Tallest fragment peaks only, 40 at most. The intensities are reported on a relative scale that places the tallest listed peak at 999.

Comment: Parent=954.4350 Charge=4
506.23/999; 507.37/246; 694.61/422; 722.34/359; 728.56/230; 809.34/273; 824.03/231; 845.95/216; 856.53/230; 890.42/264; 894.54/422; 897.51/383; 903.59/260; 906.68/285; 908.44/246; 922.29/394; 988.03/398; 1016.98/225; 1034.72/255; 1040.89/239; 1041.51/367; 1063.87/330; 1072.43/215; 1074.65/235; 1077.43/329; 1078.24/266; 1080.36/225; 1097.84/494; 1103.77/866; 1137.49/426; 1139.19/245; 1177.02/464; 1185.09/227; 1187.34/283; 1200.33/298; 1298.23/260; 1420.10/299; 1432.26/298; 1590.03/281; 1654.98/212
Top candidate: GSDWLGDQDAIHYMTEQAPASVVELENYGMPFSR picked at isotope +1 - 30% / GSDWLGDQDAIHYMTEQAPASVVELEN[Deamidated]YGMPFSR - 15% / GSDWLGDQDAIHYMTEQ[Deamidated]APASVVELENYGMPFSR - 5%
Measured neutral mass: 3813.711 Da (M+1 peak)
Annotated peaks (best match): 506.23 -> y4+; 1137.49 -> b21++; 694.61 -> y6+; 1187.34 -> b22++; 507.37 -> y4+ iso1; 845.95 -> b15++; 1654.98 -> b30++

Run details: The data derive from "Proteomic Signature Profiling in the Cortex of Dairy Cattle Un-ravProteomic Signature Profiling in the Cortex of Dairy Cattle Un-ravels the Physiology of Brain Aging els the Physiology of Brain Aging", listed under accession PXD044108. In terms of species, the sample is from Bos taurus. Experimental condition: material: brain cortex; health: healthy; treatment: adult (7-12 years). The digestion used trypsin. Mass spectrometer LTQ Orbitrap, fragmentation CID. Fragment tolerance: 0.5 m/z.